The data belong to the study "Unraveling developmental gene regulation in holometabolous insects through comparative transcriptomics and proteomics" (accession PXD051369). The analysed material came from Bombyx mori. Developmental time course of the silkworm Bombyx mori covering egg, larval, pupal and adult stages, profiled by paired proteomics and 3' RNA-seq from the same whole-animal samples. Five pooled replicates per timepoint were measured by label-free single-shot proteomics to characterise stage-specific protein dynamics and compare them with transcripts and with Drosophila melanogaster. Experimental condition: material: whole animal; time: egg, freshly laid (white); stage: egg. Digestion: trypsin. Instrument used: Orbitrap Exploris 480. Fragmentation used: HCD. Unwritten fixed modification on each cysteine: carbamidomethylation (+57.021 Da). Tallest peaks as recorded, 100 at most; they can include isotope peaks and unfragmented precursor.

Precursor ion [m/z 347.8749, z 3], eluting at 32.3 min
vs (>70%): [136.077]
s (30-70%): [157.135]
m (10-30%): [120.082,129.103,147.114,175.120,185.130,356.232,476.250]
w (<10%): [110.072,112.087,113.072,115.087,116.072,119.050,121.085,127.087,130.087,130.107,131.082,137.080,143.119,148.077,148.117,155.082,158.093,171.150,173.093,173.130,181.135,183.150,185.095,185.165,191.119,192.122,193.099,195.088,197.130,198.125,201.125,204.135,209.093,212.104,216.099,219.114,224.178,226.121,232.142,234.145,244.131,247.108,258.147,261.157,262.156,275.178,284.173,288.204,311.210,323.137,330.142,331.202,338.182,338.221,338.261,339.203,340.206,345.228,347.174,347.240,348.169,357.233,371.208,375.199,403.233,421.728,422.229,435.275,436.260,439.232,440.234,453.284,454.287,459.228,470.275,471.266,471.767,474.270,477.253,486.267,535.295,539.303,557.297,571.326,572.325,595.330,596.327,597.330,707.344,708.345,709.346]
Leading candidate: KLNPLTNNK
Estimated probability: 99%
Other candidates: n/a
Modified residues: none | Elemental formula: C45H80N14O14 | Calculated monoisotopic mass: 1040.5978 Da | Precursor mass error: +4.8 ppm | Intensity explained: 24% | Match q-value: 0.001 | Observed mass: 1040.603 Da | Stretches of unproven order: K1-N3
Peak identities: y1-H2O at 129.103, y1-NH3 at 130.087, y1-H2O M+1 at 130.107, y2^2+ at 131.082, y1 at 147.114, y1 M+1 at 148.117, b2-H2O at 224.178, y2-NH3 at 244.131, y2 at 261.157, b5-NH3^2+ at 275.178, b3-H2O at 338.221, b3-NH3 at 339.203, b3-NH3 M+1 at 340.206, b3 at 356.232, b3 M+1 at 357.233, y3 at 375.199, b4-H2O at 435.275, b4-NH3 at 436.260, b4 at 453.284, b4 M+1 at 454.287, y4 at 476.250, y4 M+1 at 477.253, y5-H2O at 571.326, y5-H2O M+1 at 572.325